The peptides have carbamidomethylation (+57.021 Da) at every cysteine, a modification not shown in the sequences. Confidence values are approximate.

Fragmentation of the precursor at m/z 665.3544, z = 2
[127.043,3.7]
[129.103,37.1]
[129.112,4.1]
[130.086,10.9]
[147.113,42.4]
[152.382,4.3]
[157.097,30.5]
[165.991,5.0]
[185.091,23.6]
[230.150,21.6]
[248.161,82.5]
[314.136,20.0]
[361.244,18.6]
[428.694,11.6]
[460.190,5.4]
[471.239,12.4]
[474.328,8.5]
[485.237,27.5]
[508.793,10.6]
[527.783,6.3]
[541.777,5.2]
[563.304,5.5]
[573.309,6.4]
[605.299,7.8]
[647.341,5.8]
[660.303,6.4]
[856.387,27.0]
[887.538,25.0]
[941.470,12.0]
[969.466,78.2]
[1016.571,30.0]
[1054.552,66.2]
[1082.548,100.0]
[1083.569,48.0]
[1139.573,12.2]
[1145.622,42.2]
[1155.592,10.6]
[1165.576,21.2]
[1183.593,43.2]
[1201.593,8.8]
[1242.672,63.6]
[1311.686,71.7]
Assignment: SPEEQRELLTK
Match confidence: 0.99
Alternatives: none found
Calculated monoisotopic mass: 1328.6936 Da
Precursor mass error: +0.5 ppm
Intensity explained: 80%
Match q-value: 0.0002
Protein: T-complex protein 1 subunit eta (LOC113507248, A0A7E5WZQ1)
Protein's organism: Trichoplusia ni
Residues the ladder does not order: Q5-E7
Peak identities:
[127.043,3.7] <?>
[129.103,37.1] <y1-H2O>
[129.112,4.1] <?>
[130.086,10.9] <y1-NH3>
[147.113,42.4] <y1>
[152.382,4.3] <?>
[157.097,30.5] <a2>
[165.991,5.0] <?>
[185.091,23.6] <b2>
[230.150,21.6] <y2-H2O>
[248.161,82.5] <y2>
[314.136,20.0] <b3>
[361.244,18.6] <y3>
[428.694,11.6] <b7 2+>
[460.190,5.4] <?>
[471.239,12.4] <?>
[474.328,8.5] <y4>
[485.237,27.5] <b8 2+>
[508.793,10.6] <y8 2+>
[527.783,6.3] <?>
[541.777,5.2] <b9 2+>
[563.304,5.5] <?>
[573.309,6.4] <y9 2+>
[605.299,7.8] <?>
[647.341,5.8] <?>
[660.303,6.4] <?>
[856.387,27.0] <b7>
[887.538,25.0] <y7>
[941.470,12.0] <a8>
[969.466,78.2] <b8>
[1016.571,30.0] <y8>
[1054.552,66.2] <a9>
[1082.548,100.0] <b9>
[1083.569,48.0] <?>
[1139.573,12.2] <?>
[1145.622,42.2] <y9>
[1155.592,10.6] <?>
[1165.576,21.2] <b10-H2O>
[1183.593,43.2] <b10>
[1201.593,8.8] <?>
[1242.672,63.6] <y10>
[1311.686,71.7] <?>

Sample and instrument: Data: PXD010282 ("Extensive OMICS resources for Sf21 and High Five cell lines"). Species listed for the study: Spodoptera frugiperda and Trichoplusia ni. Conditions of this sample: strain: High Five; material: cells; extract: tryptic peptides, high pH reversed-phase prefractionated; method: MaxQuant Andromeda peak list, HCD FTMS. Enzyme: trypsin. Fragments with a clear isotope pattern were recalculated as singly charged ions.